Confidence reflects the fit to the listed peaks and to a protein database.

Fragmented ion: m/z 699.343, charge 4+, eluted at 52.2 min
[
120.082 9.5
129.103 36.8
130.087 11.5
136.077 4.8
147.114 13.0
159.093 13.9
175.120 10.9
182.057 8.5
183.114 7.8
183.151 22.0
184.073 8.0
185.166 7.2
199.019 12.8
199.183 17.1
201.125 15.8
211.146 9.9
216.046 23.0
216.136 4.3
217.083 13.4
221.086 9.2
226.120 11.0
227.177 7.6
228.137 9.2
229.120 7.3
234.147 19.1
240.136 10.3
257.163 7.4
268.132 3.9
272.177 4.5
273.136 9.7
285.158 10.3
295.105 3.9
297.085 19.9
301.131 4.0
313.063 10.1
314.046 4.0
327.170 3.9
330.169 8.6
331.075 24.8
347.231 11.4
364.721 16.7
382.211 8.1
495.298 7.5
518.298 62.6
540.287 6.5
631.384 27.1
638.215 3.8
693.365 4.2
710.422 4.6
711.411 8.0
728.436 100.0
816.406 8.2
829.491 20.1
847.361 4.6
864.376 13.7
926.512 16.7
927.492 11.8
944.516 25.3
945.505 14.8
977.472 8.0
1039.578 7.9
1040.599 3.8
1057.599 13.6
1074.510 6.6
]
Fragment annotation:
- y7, 728.436
- y5, 518.298
- y1-H2O, 129.103
- y6, 631.384
- y9, 944.516
- PL-CO internal, 183.151
- y8, 829.491
- y2, 234.147
- y9-H2O, 926.512
- y7^2, 364.721
- LS internal, 201.125
- y10, 1057.599
- DT internal, 217.083
- y1, 147.114
- y9-NH3, 927.492
- y1-NH3, 130.087
- y3, 347.231
- LGN internal, 285.158
- PL internal, 211.146
- imm(F), 120.082
- NL internal, 228.137
- IDT internal, 330.169
- PLGN internal, 382.211
- y7-NH3, 711.411
- y10-H2O, 1039.578
- LS-H2O internal, 183.114
- PLGNL internal, 495.298
- LD internal, 229.120
- y7-H2O, 710.422
- y2-H2O, 216.136
Interpretation: STLFRLDQEEKN(deam)C(cam)DIDTPLGNLSK (50%) or STLFRLDQ(deam)EEKNC(cam)DIDTPLGNLSK (25%) or STLFRLDQEEKNC(cam)DIDTPLGNLSK picked at isotope +1 (10%) or none of these (15%)
Taxon: Homo sapiens | Precursor neutral mass: 2793.343 Da

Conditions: Sample organism: Homo sapiens. Fragmentation technique: HCD.